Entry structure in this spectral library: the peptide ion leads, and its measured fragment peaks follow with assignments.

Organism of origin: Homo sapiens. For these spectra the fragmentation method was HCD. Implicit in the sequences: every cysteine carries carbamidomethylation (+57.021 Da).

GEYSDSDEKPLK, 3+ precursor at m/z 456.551
119.050, int 69
124.040, int 100
129.103, int 312 <y1-H2O>
130.087, int 91 <y1-NH3>
136.077, int 999 <imm Y>
141.066, int 437
141.074, int 35
147.113, int 202 <y1>
156.125, int 31
157.062, int 33
159.077, int 644 <a2>
178.087, int 75
187.072, int 241 <b2>
203.067, int 90 <int SD>
223.109, int 280 <int YS-CO>
228.136, int 130
246.279, int 44
247.109, int 79
248.162, int 92
251.104, int 83 <int YS>
275.104, int 54
327.200, int 67
357.251, int 215 <y3>
406.714, int 121
407.211, int 60
408.731, int 87 <y7++>
434.226, int 59
440.295, int 49
447.143, int 54
465.961, int 86
466.240, int 104 <y8++>
485.345, int 64 <y4>
486.354, int 71
500.755, int 55 <y9-H2O++>
509.759, int 415 <y9++>
516.166, int 66
562.321, int 83
582.782, int 63 <y10-NH3++>
591.289, int 290 <y10++>
614.386, int 93 <y5>
725.379, int 82
812.421, int 187
816.443, int 157 <y7>
926.382, int 63
931.486, int 366 <y8>
1018.506, int 102 <y9>
Posterior probability: 99%

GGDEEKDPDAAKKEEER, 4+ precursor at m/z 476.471
115.050, int 276 <b2>
127.050, int 80
129.102, int 746
167.055, int 90
173.056, int 71 <int GD>
175.119, int 83 <y1>
225.043, int 119
230.077, int 257 <b3>
239.095, int 373
240.136, int 59
245.077, int 212 <int DE>
261.110, int 122
284.009, int 101
295.103, int 321
299.062, int 198
304.161, int 272 <y2>
313.021, int 70
320.841, int 88 <y8+++>
321.177, int 217
341.112, int 69 <b4-H2O>
345.674, int 101 <y5++>
355.069, int 62
355.163, int 72 <int PDAA>
369.122, int 503
373.175, int 74
391.535, int 903 <y10+++>
405.236, int 84
409.723, int 128 <y6++>
414.705, int 62
433.206, int 68 <y3>
445.239, int 224 <y7++>
447.959, int 105 <y15++++>
462.471, int 67
471.971, int 130 <parent-H2O++++>
472.574, int 79 <y12+++>
472.905, int 86 <y12+++ iso1>
480.759, int 795 <y8++>
483.250, int 68
484.202, int 97
495.834, int 305
501.609, int 72
509.587, int 339
509.922, int 416
515.592, int 116 <y13+++>
538.275, int 596 <y9++>
546.932, int 76
552.602, int 552
552.934, int 672
558.603, int 77 <y14+++>
562.245, int 308 <y4>
586.799, int 999 <y10++>
591.275, int 95
596.945, int 465 <y15+++>
597.281, int 734 <y15+++ iso1>
617.242, int 108
644.310, int 244 <y11++>
690.340, int 391 <y5>
695.278, int 66
731.279, int 384 <b7>
772.876, int 117 <y13++>
773.856, int 65
818.433, int 197 <y6>
1656.636, int 92
1767.783, int 76
Posterior probability: 99%